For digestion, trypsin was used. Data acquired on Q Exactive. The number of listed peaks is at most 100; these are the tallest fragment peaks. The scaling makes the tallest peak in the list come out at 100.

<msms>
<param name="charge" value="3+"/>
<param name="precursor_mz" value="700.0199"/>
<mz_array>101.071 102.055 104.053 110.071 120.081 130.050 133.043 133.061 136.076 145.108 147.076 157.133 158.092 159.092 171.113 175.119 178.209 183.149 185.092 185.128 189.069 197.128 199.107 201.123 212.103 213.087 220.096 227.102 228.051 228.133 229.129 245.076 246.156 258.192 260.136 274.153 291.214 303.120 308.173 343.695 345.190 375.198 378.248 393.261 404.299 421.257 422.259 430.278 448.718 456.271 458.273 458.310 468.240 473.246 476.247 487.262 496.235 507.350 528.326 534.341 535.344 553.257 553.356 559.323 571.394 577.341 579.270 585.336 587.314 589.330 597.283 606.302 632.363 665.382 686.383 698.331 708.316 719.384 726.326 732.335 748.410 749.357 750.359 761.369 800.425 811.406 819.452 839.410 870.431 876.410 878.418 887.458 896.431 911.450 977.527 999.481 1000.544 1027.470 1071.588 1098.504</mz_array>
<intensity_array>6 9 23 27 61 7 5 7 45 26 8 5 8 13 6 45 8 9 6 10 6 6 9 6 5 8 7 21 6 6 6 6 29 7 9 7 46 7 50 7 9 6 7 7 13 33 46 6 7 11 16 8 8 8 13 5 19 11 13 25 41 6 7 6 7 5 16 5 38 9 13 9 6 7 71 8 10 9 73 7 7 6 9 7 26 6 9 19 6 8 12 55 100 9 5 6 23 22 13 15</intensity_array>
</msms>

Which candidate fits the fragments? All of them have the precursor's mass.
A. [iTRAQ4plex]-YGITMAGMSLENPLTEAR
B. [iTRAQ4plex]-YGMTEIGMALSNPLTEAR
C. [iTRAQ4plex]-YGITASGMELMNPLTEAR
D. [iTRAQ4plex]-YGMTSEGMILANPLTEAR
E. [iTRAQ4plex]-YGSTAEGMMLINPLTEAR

Answer B: [iTRAQ4plex]-YGMTEIGMALSNPLTEAR.

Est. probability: 0.99
Labelled peaks:
* 896.431 = b7
* 726.326 = b5
* 686.383 = y6
* 887.458 = y8
* 308.173 = b1
* 175.119 = y1
* 136.076 = imm(Y)
* 246.156 = y2
* 145.108 = tag ion
* 800.425 = y7
* 1000.544 = y9
* 104.053 = imm(M)
* 1027.470 = b8
* 839.410 = b6
* 496.235 = b3
* 579.270 = b4-H2O
* 1098.504 = b9
* 597.283 = b4
* 476.247 = y4
* 1071.588 = y10
* 878.418 = b7-H2O
* 185.128 = internal AL
* 708.316 = b5-H2O
* 589.330 = y5
* 102.055 = imm(E)
* 158.092 = y1-NH3
* 468.240 = a3
* 698.331 = a5
* 343.695 = y6++
* 375.198 = y3
* 870.431 = y8-NH3
* 171.113 = internal IG
* 229.129 = y2-NH3
* 999.481 = a8
* 201.123 = internal LS
* 189.069 = internal GM
* 157.133 = internal AL-CO
* 212.103 = internal NP